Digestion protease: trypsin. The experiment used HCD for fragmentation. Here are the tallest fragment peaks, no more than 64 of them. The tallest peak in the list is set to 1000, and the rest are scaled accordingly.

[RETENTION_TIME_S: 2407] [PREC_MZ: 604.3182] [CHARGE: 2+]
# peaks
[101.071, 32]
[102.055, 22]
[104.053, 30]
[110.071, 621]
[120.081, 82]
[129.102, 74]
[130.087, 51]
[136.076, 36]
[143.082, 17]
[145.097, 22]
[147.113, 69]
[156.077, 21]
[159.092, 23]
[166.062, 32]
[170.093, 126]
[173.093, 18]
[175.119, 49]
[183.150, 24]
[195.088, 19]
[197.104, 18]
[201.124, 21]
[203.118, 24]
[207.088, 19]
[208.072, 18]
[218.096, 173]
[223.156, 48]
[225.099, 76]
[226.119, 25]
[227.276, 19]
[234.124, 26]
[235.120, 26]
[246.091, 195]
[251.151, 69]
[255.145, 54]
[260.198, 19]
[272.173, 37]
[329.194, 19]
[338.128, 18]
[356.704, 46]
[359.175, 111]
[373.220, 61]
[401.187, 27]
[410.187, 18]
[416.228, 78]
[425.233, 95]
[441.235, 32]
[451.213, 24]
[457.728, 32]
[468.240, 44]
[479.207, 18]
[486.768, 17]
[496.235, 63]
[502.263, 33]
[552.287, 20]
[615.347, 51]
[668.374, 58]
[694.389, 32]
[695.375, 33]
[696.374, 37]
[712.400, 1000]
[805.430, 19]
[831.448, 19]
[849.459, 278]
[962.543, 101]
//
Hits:
  NMLHPLETPR 99%
Mods: none
Elemental formula: C52H86N16O15S
Theoretical neutral mass: 1206.6179 Da
Error: +3.2 ppm
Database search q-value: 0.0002
Precursor neutral mass: 1206.622 Da
Stretches of unproven order: N1-M2
Annotation:
m/z 175.12: y1
m/z 272.17: y2
m/z 373.22: y3
m/z 502.26: y4
m/z 615.35: y5
m/z 712.40: y6
m/z 356.70: y6^2+
m/z 849.46: y7
m/z 425.23: y7^2+
m/z 962.54: y8
m/z 246.09: b2
m/z 359.18: b3
m/z 496.24: b4
m/z 255.15: y2-17
m/z 694.39: y6-18
m/z 695.38: y6-17
m/z 831.45: y7-18
m/z 416.23: y7-18^2+
m/z 479.21: b4-17
m/z 218.10: a2
m/z 468.24: a4
m/z 223.16: internal LH-28
m/z 235.12: internal HP
m/z 251.15: internal LH
m/z 441.24: internal PLET
m/z 102.06: Imm-E
m/z 104.05: Imm-M
m/z 110.07: Imm-H